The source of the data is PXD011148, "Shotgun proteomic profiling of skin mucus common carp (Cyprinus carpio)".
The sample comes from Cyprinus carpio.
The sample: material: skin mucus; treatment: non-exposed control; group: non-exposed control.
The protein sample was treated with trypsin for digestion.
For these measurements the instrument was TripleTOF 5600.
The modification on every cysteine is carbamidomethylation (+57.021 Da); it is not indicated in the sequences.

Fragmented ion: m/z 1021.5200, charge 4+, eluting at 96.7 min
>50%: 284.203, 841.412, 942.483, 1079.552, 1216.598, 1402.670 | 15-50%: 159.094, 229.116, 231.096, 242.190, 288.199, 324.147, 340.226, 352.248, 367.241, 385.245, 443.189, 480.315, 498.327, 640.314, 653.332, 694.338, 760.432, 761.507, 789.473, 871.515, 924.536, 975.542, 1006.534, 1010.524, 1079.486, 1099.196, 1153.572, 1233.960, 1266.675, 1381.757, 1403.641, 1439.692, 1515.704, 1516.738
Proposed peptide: GILTLKYPIEHGIITNWDDMEKIWHHTFYNELR
Match confidence: 0.90
Modified residues: none; Chemical formula: C190H280N48O51S; Monoisotopic mass: 4082.0513 Da; Error: -0.1 ppm; Bond coverage: 9 of 32; Order not shown by the fragments: G1-T4, K6-Y7, P8-W17, D18-I23, F28-E31, L32-R33
Ion assignments: [(159.094, "W immonium"), (288.199, "y(2)"), (324.147, "internal WH"), (367.241, "b(4)-H2O"), (385.245, "b(4)"), (480.315, "b(5)-H2O"), (498.327, "b(5)"), (789.473, "b(7)"), (841.412, "y(6)"), (942.483, "y(7)"), (975.542, "b(17)^2"), (1216.598, "y(9)"), (1402.670, "y(10)")]